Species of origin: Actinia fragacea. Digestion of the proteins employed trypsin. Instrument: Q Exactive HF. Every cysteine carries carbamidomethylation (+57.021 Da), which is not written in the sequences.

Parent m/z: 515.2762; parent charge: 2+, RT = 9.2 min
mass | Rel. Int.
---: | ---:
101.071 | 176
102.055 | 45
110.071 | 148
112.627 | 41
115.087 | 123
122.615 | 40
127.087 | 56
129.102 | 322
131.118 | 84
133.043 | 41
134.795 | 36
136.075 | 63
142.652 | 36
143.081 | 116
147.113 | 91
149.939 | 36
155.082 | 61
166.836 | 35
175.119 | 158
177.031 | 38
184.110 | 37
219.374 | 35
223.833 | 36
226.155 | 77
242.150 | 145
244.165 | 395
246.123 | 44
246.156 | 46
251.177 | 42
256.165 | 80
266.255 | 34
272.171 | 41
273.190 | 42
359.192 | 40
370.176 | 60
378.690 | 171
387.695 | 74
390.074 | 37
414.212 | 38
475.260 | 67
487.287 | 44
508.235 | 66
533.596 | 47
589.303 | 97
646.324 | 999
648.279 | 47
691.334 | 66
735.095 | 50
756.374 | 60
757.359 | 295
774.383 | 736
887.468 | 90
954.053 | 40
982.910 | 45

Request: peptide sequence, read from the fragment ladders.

Charge 2+ and m/z 515.2762 put the neutral mass of the precursor at 1028.538 Da.

We read the y series from the C-terminus, starting from water plus a proton (19.018):
y1 175.119: +156.101 = R
y2 246.156: +71.037 = A
y4 475.260: +229.104 = perhaps Q + T (order unknown)
y5 589.303: +114.043 = N
y6 646.324: +57.021 = G
y7 774.383: +128.059 = Q
y8 887.468: +113.085 = L/I
The last y ion falls 142.08 short of MH+, which corresponds to a mass that would fit A + A

b series | from N-terminus | start H+ (1.007):
b2 143.081: +142.074 = a mass that would fit A + A
b3 256.165: +113.084 = L/I

Combined: <142.074>LQGN<229.104>AR. These steps give only the mass of each gap. Any L could be I.

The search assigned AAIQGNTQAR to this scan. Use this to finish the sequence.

Gap 142.074 -> AA (142.074)
Gap 229.104 -> TQ (229.106)
Calculated mass 1028.536 Da; observed 1028.538 Da.

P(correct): 99%
Assignments:
- y(6), 646.32
- y(7), 774.38
- y(7)-NH3, 757.36
- immonium Q, 101.07
- y(7)-H2O++, 378.69
- y(1), 175.12
- int(IQ), 242.15
- a(2), 115.09
- b(2), 143.08
- y(5), 589.30
- y(8), 887.47
- b(3), 256.17
- y(7)++, 387.70
- y(4), 475.26
- y(7)-H2O, 756.37
- y(2), 246.16